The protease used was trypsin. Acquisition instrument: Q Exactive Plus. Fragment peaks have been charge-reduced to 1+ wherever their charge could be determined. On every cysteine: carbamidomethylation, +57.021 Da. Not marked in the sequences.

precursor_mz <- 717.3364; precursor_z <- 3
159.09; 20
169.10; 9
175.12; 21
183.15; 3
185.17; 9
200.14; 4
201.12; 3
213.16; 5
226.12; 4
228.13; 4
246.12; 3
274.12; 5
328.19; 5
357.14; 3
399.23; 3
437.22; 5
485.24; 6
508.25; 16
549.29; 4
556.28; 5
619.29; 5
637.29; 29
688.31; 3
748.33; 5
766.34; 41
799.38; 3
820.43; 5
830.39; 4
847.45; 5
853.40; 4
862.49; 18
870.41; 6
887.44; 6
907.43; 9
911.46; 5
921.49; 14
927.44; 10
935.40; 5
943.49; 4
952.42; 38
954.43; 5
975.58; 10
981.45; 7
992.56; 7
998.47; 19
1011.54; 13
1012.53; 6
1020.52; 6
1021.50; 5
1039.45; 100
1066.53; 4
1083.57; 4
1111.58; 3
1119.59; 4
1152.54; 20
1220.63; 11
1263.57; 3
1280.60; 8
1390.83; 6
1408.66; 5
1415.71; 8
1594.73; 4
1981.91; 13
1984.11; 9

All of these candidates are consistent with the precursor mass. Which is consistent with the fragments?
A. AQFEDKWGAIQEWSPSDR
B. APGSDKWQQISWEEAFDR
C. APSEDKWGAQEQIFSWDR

B, i.e. APGSDKWQQISWEEAFDR. The b and y ion matches total 1 for A, 17 for B and 3 for C.

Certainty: high
Interpreted peaks: 159.09 = Imm-W; 169.10 = b2+; 175.12 = y1+; 201.12 = internal-IS; 226.12 = b3+; 246.12 = internal-SW-CO; 274.12 = internal-SW; 357.14 = internal-PGSD; 437.22 = y3+; 485.24 = internal-PGSDK; 508.25 = y4+; 556.28 = b6+; 619.29 = y5-H2O+; 637.29 = y5+; 748.33 = y6-H2O+; 766.34 = y6+; 870.41 = b8+; 952.42 = y7+; 954.43 = y15-NH3++; 981.45 = b9-NH3+; 998.47 = b9+; 1039.45 = y8+; 1152.54 = y9+; 1263.57 = y10-NH3+; 1280.60 = y10+; 1408.66 = y11+; 1594.73 = y12+; 1981.91 = y16+